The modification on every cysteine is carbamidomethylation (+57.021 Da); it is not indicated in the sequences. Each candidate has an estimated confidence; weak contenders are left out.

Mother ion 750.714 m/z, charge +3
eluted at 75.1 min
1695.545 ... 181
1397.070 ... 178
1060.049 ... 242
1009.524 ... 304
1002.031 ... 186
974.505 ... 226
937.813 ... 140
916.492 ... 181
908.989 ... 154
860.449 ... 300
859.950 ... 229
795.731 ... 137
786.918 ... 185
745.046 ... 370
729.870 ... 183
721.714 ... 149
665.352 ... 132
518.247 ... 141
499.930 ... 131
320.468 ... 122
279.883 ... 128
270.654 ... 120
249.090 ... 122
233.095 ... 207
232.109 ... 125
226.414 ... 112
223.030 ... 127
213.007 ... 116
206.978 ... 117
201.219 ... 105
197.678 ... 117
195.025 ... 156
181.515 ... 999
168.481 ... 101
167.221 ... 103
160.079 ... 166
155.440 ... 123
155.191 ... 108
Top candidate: MTADLFIERPADPVTWM(ox)IK
Chance of being right: 90%
Not ruled out: n/a
Formula: C102H160N24O29S2
Theoretical neutral mass: 2249.1224 Da
Intensity explained: 31%
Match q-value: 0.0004
Source protein: Uncharacterized protein (CHLRE_12g495550v5, A8JDM3)
Location: 40-58
Stretches of unproven order: A3-D4, F6-I7, R9-K19
Peak labels: 745.05 prec-NH3+++ | 1009.52 y17++ | 860.45 y14++ iso1 | 1060.05 y18++ | 859.95 y14++ | 233.10 b2 | 729.87 y12++ | 916.49 y15++ | 665.35 y11++

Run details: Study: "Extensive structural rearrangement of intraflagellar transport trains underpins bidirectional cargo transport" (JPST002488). The sample was prepared from Chlamydomonas reinhardtii. Sample details: strain: CC-4422 (dhc1b-3, mt+); genotype: dhc1b-3 temperature-sensitive dynein-2 heavy chain mutant; material: cilia; treatment: 34 °C for 10 hours, in situ DSSO cross-linking; medium: Tris-acetate-phosphate (TAP); extract: DSSO cross-linked peptides, size exclusion chromatography fraction; fraction: SEC C4. Cleavage enzyme: trypsin. Spectrometer: Orbitrap Eclipse.